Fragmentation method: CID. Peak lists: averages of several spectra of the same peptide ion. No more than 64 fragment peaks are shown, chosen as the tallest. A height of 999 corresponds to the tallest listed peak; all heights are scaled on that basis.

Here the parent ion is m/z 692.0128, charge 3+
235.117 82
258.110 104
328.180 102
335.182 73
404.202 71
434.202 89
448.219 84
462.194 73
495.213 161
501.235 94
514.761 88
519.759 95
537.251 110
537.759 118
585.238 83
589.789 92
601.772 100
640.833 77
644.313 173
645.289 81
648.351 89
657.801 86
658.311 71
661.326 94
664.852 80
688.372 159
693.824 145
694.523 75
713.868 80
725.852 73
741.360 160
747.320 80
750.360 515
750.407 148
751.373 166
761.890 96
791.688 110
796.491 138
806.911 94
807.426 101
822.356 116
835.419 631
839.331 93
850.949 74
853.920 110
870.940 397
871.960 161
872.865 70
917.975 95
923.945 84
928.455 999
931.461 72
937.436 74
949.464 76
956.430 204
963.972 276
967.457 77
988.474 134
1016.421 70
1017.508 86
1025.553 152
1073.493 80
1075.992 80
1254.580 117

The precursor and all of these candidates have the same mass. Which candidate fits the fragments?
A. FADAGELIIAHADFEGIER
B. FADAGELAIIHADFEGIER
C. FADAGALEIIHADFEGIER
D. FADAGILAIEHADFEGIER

Candidate D. How many b and y ions match? 9 for A, 9 for B, 9 for C and 11 for D.

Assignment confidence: very high
Assignments:
258.11 → internal ADA
434.20 → a_5
462.19 → b_5
537.25 → y_9^2
537.76 → y_9^2 M+1
601.77 → y_10^2
658.31 → y_11^2
693.82 → y_12^2
741.36 → y_13-18^2
806.91 → y_14^2
807.43 → y_14^2 M+1
835.42 → y_15^2
870.94 → y_16^2
928.46 → y_17^2
963.97 → y_18^2
1073.49 → y_9